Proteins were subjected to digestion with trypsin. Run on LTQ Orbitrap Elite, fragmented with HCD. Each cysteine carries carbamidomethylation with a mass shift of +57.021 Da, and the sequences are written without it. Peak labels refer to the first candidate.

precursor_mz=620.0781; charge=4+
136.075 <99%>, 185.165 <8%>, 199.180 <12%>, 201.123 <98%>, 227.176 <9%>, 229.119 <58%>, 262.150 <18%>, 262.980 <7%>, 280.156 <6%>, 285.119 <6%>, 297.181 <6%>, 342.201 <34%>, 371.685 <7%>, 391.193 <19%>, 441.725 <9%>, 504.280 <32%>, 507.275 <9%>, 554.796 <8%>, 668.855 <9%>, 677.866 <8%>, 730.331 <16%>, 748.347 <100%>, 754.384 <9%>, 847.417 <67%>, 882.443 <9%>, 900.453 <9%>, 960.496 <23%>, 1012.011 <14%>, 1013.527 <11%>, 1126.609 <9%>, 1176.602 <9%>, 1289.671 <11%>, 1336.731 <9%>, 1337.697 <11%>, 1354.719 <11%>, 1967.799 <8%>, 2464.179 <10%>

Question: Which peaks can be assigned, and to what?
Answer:
Imm-Y 136.075
int LL-CO 199.180
a2 201.123
int LL 227.176
b2 229.119
y2 262.150
b3 342.201
y3 391.193
y4 504.280
b12-H2O 2+ 668.855
b12 2+ 677.866
y6-H2O 730.331
y6 748.347
y7 847.417
y8 960.496
y17 2+ 1012.011
b12-H2O 1336.731
b12-NH3 1337.697
b12 1354.719

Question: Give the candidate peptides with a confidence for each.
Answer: DLLLQALRESQSYLVEDLERS (almost certain, 99%)

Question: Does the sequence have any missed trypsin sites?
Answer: Missed cleavages: 2; C-terminal to R8 and R20.

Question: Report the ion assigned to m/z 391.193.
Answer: m/z 391.193 is y3: the last 3 residues (ERS), charge 1+.